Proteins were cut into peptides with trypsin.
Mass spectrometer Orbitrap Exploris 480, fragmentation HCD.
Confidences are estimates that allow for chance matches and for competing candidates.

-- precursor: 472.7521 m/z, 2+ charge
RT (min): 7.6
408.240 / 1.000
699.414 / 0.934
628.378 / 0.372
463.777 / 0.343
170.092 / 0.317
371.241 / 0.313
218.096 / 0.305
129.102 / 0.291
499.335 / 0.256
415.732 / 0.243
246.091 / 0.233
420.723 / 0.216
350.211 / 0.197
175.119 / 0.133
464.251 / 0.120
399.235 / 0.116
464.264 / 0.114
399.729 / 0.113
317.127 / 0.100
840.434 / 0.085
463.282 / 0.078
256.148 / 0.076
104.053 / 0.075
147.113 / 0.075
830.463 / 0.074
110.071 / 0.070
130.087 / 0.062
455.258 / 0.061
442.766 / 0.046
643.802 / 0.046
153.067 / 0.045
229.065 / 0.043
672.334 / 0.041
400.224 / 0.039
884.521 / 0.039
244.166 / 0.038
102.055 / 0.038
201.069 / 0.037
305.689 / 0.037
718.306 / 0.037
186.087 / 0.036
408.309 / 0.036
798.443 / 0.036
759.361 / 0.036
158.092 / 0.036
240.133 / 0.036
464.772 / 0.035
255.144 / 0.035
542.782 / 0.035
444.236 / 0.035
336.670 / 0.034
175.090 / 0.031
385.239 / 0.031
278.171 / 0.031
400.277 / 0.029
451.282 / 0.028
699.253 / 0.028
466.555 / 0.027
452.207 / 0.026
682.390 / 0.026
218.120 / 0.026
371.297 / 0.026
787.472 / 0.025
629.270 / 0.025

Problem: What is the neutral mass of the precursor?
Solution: Neutral mass: 943.490 Da; formula: (m/z − 1.00728) × 2.

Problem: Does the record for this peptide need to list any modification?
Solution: No, there is none to report.

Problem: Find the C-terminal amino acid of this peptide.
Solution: The residue is arginine (R).

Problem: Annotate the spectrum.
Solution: 102.055 = Imm-E; 104.053 = Imm-M; 158.092 = y1-NH3; 175.119 = y1; 218.096 = a2; 229.065 = b2-NH3; 246.091 = b2; 305.689 = y5-H2O++; 317.127 = b3; 350.211 = y6++; 371.241 = y3; 415.732 = y7++; 499.335 = y4; 628.378 = y5; 682.390 = y6-NH3; 699.414 = y6; 830.463 = y7

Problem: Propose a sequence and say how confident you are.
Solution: NMAEKPVR, 0.99